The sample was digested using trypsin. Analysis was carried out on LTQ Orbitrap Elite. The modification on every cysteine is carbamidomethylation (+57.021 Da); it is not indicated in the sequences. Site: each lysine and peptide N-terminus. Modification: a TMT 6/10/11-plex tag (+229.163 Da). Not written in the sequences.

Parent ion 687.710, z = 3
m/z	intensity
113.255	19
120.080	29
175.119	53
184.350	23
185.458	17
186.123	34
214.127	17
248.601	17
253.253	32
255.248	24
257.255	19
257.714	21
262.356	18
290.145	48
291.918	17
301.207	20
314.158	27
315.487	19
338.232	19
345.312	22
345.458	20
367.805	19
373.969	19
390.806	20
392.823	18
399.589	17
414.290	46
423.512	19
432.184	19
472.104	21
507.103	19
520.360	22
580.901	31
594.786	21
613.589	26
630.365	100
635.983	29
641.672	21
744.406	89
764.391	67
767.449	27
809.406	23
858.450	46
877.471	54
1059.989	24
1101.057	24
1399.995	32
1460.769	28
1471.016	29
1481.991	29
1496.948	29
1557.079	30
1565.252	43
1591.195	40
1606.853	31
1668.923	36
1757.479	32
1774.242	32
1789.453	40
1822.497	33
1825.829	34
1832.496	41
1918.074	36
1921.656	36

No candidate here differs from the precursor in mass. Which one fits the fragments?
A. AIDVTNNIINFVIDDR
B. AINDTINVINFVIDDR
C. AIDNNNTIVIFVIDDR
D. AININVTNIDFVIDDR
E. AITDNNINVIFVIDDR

Candidate E, AITDNNINVIFVIDDR. b and y ions with a match: 5 for A, 6 for B, 6 for C, 5 for D and 9 for E.

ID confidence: very strong, 99%
Peak labels: 120.080 -> immonium F, 175.119 -> y1+, 290.145 -> y2+, 301.207 -> b1+, 414.290 -> b2+, 630.365 -> b4+, 744.406 -> b5+, 764.391 -> y6+, 858.450 -> b6+, 877.471 -> y7+